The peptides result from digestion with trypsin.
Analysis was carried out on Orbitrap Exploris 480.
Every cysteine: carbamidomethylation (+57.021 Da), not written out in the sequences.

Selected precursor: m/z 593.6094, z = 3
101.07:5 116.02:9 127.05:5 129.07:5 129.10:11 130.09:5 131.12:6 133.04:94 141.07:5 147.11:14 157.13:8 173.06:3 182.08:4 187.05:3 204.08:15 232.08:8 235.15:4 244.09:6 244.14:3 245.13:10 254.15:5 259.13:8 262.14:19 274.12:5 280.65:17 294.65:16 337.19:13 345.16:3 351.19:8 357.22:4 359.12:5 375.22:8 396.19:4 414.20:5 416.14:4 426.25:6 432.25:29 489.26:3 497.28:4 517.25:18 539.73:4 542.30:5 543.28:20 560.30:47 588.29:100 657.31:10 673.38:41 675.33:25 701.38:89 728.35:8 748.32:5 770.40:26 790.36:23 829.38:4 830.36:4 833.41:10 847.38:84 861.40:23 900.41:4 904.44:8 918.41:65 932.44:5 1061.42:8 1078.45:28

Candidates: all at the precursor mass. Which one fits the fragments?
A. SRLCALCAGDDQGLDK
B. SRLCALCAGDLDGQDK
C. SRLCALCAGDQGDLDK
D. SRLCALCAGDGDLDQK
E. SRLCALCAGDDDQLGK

A
Matches among the b and y ions: 22 for A, 18 for B, 19 for C, 17 for D and 19 for E.

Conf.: 0.99
Peak annotations: 147.11: y1+ | 262.14: y2+ | 375.22: y3+ | 432.25: y4+ | 560.30: y5+ | 280.65: y5++ | 675.33: y6+ | 790.36: y7+ | 847.38: y8+ | 918.41: y9+ | 1078.45: y10+ | 539.73: y10++ | 244.14: b2+ | 357.22: b3+ | 517.25: b4+ | 259.13: b4++ | 588.29: b5+ | 294.65: b5++ | 701.38: b6+ | 351.19: b6++ | 861.40: b7+ | 932.44: b8+ | 129.10: y1-H2O+ | 130.09: y1-NH3+ | 542.30: y5-H2O+ | 543.28: y5-NH3+ | 830.36: y8-NH3+ | 900.41: y9-H2O+ | 1061.42: y10-NH3+ | 489.26: a4+ | 673.38: a6+ | 833.41: a7+ | 129.07: internal AG | 173.06: internal GD | 204.08: internal CA-CO | 232.08: internal CA | 244.09: internal DQ | 274.12: internal LC | 345.16: internal LCA | 359.12: internal DDQ | 414.20: internal DQGL | 416.14: internal GDDQ | 101.07: imm Q | 133.04: imm C(cam)